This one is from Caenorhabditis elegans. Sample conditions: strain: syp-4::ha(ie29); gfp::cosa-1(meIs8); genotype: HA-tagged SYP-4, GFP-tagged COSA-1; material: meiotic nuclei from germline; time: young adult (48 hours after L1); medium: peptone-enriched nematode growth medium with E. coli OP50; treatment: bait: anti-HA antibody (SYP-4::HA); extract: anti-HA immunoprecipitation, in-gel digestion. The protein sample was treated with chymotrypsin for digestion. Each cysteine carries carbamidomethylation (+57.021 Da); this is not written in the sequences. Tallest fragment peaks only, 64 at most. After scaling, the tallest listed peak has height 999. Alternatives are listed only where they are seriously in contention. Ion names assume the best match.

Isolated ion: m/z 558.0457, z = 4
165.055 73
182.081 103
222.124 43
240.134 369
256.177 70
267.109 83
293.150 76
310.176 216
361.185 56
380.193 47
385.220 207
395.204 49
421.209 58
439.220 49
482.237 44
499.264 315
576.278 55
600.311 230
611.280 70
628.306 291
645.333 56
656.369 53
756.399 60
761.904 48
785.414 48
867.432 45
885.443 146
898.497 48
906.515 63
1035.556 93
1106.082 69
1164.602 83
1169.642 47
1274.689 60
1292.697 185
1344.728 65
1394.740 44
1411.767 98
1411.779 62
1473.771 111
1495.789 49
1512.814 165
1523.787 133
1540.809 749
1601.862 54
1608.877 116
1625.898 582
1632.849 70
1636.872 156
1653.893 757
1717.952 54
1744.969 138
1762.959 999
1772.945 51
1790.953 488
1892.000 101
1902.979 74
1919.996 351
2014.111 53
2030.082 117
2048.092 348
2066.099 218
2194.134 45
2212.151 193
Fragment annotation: y1 182.081 | b2 256.177 | HE internal 267.109 | y2-NH3 293.150 | y2 310.176 | ELH internal 380.193 | b3 385.220 | HEK internal 395.204 | y3-H2O 421.209 | y3 439.220 | b4-NH3 482.237 | b4 499.264 | y4 576.278 | y9-NH3²⁺ 600.311 | b5-NH3 611.280 | b5 628.306 | b6 756.399 | b12-H2O²⁺ 761.904 | b7-H2O 867.432 | b7 885.443 | b9 1169.642 | y10 1344.728 | b11-NH3 1394.740 | b11 1411.767 | y11 1473.771 | a12 1512.814 | b12-NH3 1523.787 | b12 1540.809 | y12 1601.862 | a13 1625.898 | b13-NH3 1636.872 | b13 1653.893 | a14 1762.959 | b14-H2O 1772.945 | b14 1790.953 | a15 1892.000 | b15-NH3 1902.979 | b15 1919.996 | b16-H2O 2030.082 | b16 2048.092
Proposed sequence: RVENEKEKRLEELHEKY [0.99]
Precursor error: -0.6 ppm; Bond coverage: 13 of 16; Protein match: Small ribosomal subunit protein uS15m (mrps-15, Q9NAP9); Residues: 240-256; Taxon: Caenorhabditis elegans; Residues whose order the peaks leave open: R1-V2, K8-R9, L10-E11